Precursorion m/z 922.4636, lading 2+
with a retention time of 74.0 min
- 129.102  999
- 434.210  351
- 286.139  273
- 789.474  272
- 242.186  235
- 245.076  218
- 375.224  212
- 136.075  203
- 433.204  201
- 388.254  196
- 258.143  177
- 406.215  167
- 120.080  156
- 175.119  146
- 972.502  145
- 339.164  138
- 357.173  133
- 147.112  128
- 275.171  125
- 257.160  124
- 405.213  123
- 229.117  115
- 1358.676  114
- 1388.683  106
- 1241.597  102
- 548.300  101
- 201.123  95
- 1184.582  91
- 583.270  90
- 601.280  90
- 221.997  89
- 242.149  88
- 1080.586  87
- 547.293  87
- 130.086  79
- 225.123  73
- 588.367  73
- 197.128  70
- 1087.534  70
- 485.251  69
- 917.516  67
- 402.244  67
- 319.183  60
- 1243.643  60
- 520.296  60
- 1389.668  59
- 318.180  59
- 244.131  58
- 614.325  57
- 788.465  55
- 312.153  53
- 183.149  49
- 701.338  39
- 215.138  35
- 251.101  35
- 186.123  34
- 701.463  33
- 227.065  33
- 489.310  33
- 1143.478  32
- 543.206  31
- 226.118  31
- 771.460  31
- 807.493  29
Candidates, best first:
1. EDIKDYYTDLSILQK (firm)
Formula: C83H130N18O29
Monoisotopic mass: 1842.9251 Da
Share of listed intensity explained: 39%
Bonds covered: 10 of 14
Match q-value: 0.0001
Protein: Apoptotic protease-activating factor 1 (Apaf1, O88879)
Location: 377-391
Measured neutral mass: 1842.913 Da
Order not shown by the fragments: E1-D2, I3-K4, T8-D9, S11-I12
Assignments: 129.102 -> y1-H2O | 130.086 -> y1-NH3 | 136.075 -> immonium Y | 147.112 -> y1 | 227.065 -> b2-H2O | 245.076 -> b2 | 257.160 -> y2-H2O | 258.143 -> y2-NH3 | 275.171 -> y2 | 388.254 -> y3 | 543.206 -> DYYT internal | 583.270 -> b5-H2O | 588.367 -> y5 | 601.280 -> b5 | 917.516 -> y8 | 1080.586 -> y9 | 1143.478 -> b9 | 1243.643 -> y10 | 1358.676 -> y11

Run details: The analysed material came from Mus musculus. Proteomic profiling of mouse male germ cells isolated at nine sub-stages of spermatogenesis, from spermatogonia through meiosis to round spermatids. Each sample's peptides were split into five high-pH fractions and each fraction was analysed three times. Digested with trypsin. MS instrument: Q Exactive HF | fragmentation: HCD.